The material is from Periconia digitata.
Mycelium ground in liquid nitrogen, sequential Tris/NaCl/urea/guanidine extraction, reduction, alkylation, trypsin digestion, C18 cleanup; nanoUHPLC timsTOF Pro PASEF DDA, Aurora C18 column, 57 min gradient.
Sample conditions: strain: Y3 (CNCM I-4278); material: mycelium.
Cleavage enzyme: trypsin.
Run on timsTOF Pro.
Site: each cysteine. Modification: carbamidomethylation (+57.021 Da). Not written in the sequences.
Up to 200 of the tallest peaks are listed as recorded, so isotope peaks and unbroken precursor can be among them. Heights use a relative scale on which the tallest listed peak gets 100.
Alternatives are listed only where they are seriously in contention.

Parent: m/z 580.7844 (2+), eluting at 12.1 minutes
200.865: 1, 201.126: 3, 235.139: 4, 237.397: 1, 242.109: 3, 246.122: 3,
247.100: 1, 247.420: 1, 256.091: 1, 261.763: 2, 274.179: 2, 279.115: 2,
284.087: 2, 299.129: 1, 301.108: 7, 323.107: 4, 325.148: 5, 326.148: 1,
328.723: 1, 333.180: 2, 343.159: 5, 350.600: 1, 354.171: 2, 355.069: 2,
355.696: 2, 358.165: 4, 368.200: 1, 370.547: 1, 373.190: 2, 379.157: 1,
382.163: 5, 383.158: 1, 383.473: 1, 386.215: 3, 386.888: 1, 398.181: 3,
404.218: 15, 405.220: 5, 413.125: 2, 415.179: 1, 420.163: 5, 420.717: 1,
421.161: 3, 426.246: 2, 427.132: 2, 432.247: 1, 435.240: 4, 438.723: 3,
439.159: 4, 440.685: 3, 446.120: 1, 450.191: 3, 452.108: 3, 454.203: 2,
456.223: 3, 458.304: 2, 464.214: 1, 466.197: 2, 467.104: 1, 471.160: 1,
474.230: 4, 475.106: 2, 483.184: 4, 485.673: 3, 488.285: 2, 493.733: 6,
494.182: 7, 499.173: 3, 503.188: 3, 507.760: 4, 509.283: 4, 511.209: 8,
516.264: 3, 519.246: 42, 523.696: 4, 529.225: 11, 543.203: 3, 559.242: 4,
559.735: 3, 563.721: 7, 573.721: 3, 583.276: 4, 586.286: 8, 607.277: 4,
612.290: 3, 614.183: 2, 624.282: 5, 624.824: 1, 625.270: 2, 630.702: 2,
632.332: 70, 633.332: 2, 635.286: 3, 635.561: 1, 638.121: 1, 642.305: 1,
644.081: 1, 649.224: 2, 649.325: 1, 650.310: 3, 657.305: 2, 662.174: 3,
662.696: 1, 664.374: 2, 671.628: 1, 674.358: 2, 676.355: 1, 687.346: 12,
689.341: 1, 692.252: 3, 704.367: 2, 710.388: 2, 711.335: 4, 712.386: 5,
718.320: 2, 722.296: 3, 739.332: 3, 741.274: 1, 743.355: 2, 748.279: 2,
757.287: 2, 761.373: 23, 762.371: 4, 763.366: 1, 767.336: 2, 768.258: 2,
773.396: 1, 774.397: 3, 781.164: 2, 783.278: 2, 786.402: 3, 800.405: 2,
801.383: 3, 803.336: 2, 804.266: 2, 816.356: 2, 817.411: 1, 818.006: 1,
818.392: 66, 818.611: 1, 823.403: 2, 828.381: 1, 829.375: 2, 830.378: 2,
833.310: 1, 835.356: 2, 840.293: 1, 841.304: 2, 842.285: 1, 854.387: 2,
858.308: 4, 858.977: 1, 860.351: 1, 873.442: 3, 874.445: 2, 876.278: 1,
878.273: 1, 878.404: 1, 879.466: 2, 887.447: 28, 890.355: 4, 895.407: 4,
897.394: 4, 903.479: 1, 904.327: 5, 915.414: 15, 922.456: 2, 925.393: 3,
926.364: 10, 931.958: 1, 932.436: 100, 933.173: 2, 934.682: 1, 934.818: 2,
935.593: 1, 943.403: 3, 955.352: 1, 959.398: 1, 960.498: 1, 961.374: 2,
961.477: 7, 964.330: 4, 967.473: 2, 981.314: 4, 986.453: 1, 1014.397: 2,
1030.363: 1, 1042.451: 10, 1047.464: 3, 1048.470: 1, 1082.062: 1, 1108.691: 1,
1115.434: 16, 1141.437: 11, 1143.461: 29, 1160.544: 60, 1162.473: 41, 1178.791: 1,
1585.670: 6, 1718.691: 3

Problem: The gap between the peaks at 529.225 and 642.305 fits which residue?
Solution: The two peaks differ by 113.080; this matches leucine or isoleucine (L/I), residue mass 113.084.

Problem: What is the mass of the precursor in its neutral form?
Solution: In daltons, 1159.554, from (m/z − 1.00728) × 2.

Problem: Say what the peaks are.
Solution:
| m/z | ion |
|---|---|
| 932.436 | y9 |
| 632.332 | y6 |
| 818.392 | y8 |
| 1160.544 | precursor |
| 519.246 | y5 |
| 761.373 | y7 |
| 404.218 | y4 |
| 915.414 | y9-NH3 |
| 529.225 | b5 |
| 511.209 | b5-H2O |
| 343.159 | b3 |
| 382.163 | b4-H2O |
| 405.220 | y4 isotope |
| 325.148 | b3-H2O |
| 762.371 | y7 isotope |
| 201.126 | a2 |
| 516.264 | y10++ |
| 739.332 | b7-H2O |
| 386.215 | y4-H2O |
| 633.332 | y6 isotope |
| 743.355 | y7-H2O |
| 333.180 | y3 |
| 625.270 | b6-NH3 |
| 642.305 | b6 |
| 415.179 | int. GELD |
| 383.158 | b4-NH3 |
| 326.148 | b3-H2O isotope |

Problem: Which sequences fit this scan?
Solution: EVNGELDAASR [90%]

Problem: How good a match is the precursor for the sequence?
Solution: +6.3 ppm, based on a calculated m/z of 580.7807.

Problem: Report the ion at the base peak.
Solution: The annotation at m/z 932.436 is y9, which stands for the last 9 residues (NGELDAASR), charge 1+.

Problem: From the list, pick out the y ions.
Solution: y3, y4, y5, y6, y7, y8, y9 and y10.

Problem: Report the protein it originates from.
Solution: Uncharacterized protein (PDIGIT_LOCUS5714, A0A9W4UC80), residues 121 to 131.